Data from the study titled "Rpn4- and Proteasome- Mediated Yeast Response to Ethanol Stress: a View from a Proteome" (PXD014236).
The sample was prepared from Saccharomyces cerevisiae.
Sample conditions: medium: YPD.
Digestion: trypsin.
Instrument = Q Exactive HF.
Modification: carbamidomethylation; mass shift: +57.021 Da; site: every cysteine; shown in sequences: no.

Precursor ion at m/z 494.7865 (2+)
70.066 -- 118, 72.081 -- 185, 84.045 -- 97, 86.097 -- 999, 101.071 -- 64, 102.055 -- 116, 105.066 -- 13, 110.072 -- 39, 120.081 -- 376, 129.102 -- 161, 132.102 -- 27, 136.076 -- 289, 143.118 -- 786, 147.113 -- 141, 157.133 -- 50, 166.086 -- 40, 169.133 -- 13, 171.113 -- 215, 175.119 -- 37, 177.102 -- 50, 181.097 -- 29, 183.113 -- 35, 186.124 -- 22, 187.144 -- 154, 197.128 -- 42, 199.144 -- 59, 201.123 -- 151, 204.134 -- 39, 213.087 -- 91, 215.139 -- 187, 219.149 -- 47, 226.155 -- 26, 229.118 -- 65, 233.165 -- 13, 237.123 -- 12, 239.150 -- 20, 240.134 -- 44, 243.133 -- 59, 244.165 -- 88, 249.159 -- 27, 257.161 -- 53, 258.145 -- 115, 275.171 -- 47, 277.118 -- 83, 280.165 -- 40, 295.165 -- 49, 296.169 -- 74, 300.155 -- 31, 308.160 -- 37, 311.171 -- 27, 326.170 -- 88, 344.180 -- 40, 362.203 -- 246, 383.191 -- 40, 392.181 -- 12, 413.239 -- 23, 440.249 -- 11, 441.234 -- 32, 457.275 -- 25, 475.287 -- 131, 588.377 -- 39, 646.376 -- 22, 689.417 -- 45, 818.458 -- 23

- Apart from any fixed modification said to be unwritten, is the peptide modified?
  No, none to report.

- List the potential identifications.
  GLETILSQK
Estimated confidence: 99%

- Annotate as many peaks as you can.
  imm. E-H2O	84.045
imm. L/I	86.097
imm. Q	101.071
imm. E	102.055
y1-H2O	129.102
a2	143.118
y1	147.113
b2	171.113
int(LS-H2O)	183.113
int(TI-CO)	187.144
int(TI-H2O)	197.128
int(LS)	201.123
int(TI)	215.139
int(LE)	243.133
y2-H2O	257.161
y2-NH3	258.145
y2	275.171
b3	300.155
int(LET-H2O)	326.170
int(LET)	344.180
y3	362.203
b4-H2O	383.191
y4-H2O	457.275
y4	475.287
y6	689.417
y7	818.458

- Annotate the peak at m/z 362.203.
  For m/z 362.203, the assignment is y3: the last 3 residues (SQK), charge 1+.

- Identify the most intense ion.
  The signal at m/z 86.097 is annotated imm. L/I: the immonium ion of leucine or isoleucine.

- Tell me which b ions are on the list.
  b2 and b3.